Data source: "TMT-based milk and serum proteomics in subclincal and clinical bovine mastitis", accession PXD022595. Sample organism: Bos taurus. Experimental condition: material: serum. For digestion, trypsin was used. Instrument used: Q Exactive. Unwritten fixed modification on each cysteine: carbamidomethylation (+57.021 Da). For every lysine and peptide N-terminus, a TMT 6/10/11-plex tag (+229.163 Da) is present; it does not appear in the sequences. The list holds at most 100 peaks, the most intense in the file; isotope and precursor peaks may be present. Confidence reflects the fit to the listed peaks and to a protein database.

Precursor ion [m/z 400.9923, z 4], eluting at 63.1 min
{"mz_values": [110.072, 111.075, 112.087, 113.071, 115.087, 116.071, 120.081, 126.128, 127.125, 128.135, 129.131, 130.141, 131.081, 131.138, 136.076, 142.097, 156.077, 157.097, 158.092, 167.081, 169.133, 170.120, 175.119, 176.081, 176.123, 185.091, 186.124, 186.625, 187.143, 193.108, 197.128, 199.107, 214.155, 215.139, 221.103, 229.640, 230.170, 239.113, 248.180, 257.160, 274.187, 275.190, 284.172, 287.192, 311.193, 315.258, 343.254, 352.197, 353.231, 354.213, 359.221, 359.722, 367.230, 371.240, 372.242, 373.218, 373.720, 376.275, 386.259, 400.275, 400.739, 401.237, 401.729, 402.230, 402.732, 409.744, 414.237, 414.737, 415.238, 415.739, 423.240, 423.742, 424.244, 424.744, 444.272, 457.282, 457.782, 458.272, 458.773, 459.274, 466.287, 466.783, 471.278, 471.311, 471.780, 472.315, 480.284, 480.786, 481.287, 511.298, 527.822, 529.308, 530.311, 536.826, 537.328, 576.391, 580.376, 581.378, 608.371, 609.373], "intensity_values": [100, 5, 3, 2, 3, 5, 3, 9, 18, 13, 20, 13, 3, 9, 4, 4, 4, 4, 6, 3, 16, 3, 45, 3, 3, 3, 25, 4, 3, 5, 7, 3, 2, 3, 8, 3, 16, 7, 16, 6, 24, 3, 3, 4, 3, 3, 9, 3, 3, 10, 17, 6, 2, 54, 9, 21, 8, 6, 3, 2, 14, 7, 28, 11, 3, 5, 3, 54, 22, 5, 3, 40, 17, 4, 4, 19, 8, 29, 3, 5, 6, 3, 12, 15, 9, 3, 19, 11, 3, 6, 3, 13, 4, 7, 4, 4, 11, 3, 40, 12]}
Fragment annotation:
ion	m/z
y1+	175.119
y2+	274.187
y3+	371.240
y3++	186.124
y4+	458.272
y4++	229.640
y5+	529.308
b1+	343.254
b2+	471.311
b3+	608.371
b4++	373.218
b5++	423.742
b6++	480.284
b7++	536.826
y1-NH3+	158.092
y2-NH3+	257.160
y3-H2O+	353.231
y3-NH3+	354.213
y5-H2O+	511.298
b5-H2O++	414.737
b6-H2O++	471.278
b7-H2O++	527.822
a1+	315.258
a3+	580.376
SP-CO internal	157.097
SP-H2O internal	167.081
PV-CO internal	169.133
SP internal	185.091
TL-CO internal	187.143
PV internal	197.128
TL internal	215.139
HT-H2O internal	221.103
HT internal	239.113
HTL internal	352.197
immonium H	110.072
immonium R-NH3	112.087
whole tag	230.170
reporter	126.128
reporter	127.125
reporter	128.135
reporter	129.131
reporter	130.141
reporter	131.138
immonium H isotope	111.075
y1+ isotope	176.123
y3++ isotope	186.625
y2+ isotope	275.190
y3+ isotope	372.242
b4++ isotope	373.720
b5-H2O++ isotope	415.238
b5-H2O++ 2nd isotope	415.739
b5++ isotope	424.244
b5++ 2nd isotope	424.744
y4+ isotope	459.274
b6-H2O++ isotope	471.780
b2+ isotope	472.315
b6++ isotope	480.786
b6++ 2nd isotope	481.287
y5+ isotope	530.311
b7++ isotope	537.328
a3+ isotope	581.378
b3+ isotope	609.373
Top hit: IQHHTLLASPVR
Confidence in the match: 99%
Mods: only the fixed ones
Molecular formula: C69[13C]4H122N21[15N]O18
Precursor mass error: -0.7 ppm
Cleavages seen: 11 of 11
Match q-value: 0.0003
From protein: Alpha-2-macroglobulin (A2M, Q7SIH1)
Position in protein: 699-710
Organism: Bos taurus
Order not fixed by the main ion series: none